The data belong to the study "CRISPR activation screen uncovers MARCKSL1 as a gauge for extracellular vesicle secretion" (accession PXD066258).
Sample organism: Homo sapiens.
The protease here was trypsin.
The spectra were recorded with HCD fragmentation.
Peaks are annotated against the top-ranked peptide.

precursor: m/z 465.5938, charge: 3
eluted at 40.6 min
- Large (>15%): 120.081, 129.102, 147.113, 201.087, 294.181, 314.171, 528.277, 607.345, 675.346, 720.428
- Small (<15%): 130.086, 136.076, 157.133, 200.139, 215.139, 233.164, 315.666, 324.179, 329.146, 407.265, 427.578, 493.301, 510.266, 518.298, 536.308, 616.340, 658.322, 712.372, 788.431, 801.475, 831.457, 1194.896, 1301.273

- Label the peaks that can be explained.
  - imm(F), 120.08
- y5, 607.35
- y1-H2O, 129.10
- y2, 294.18
- b5, 528.28
- int LAE, 314.17
- b6, 675.35
- y1, 147.11
- int AE, 201.09
- y6, 720.43
- y4, 536.31
- y3, 407.27
- y1-NH3, 130.09
- b2, 200.14
- int VND, 329.15
- b6-NH3, 658.32
- y4-H2O, 518.30
- b7, 788.43
- b5-H2O, 510.27

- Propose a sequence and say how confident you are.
  AKVNDFLAEIFK 0.99

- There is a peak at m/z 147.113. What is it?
  The peak at m/z 147.113 comes from y1, that is, the last residue (K), charge 1+.

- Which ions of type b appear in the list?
  b2, b5, b6 and b7.

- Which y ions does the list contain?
  y1, y2, y3, y4, y5 and y6.

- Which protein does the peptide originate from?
  Cytoskeleton-associated protein 5 (CKAP5, Q14008), residues 1827 to 1838.